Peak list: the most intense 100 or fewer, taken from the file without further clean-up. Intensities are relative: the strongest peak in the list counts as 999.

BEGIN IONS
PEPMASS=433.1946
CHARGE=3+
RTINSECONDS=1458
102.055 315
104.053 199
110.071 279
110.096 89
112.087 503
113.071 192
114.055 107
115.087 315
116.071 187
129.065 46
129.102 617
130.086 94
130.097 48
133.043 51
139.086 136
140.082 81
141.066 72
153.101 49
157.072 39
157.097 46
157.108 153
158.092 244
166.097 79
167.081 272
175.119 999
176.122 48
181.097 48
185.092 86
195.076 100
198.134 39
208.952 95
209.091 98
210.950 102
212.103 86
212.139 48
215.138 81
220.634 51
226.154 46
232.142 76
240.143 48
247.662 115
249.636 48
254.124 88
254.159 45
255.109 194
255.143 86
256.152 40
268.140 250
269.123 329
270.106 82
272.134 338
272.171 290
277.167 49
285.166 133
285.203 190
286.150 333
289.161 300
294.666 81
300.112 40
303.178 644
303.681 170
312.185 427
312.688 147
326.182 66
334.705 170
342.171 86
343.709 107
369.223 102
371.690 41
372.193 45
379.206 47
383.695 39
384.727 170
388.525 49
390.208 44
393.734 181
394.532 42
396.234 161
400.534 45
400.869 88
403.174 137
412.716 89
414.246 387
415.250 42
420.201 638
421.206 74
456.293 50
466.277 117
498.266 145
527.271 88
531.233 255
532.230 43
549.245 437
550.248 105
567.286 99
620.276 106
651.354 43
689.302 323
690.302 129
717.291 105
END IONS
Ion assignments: a1 = 102.055; imm M = 104.053; imm R-NH3 = 112.087; y1-H2O = 157.108; y1-NH3 = 158.092; y1 = 175.119; y1+i = 176.122; b4²⁺ = 256.152; b2-H2O = 268.140; b2-NH3 = 269.123; y2-NH3 = 272.134; b2 = 286.150; y2 = 289.161; b6-H3PO4²⁺ = 326.182; b3-H2O = 396.234; prec-H3PO4³⁺ = 400.534; y3-NH3 = 403.174; b3 = 414.246; b3+i = 415.250; y3 = 420.201; y3+i = 421.206; y4-H2O = 531.233; y4 = 549.245; y4+i = 550.248; y5 = 620.276; b6-H3PO4 = 651.354; y6-H3PO4 = 689.302; y6-H3PO4+i = 690.302
Candidates:
#1 ERKPS[Phospho]AEMNR, probability 99%
Modified residues: phosphorylation on S5
Calculated monoisotopic mass: 1296.5646 Da
Share of listed intensity explained: 45%
Cleavages seen: 8 of 9
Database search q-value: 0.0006
Protein match: Hematopoietic SH2 domain-containing protein (HSH2D, Q96JZ2)
Protein positions: 171-180
Taxon: Homo sapiens
Stretches of unproven order: E1-R2

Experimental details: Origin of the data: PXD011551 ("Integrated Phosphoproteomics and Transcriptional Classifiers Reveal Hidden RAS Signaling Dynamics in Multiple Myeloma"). The origin of the sample is Homo sapiens. Protease: trypsin. Fragment spectra were generated by HCD and measured on Q Exactive Plus.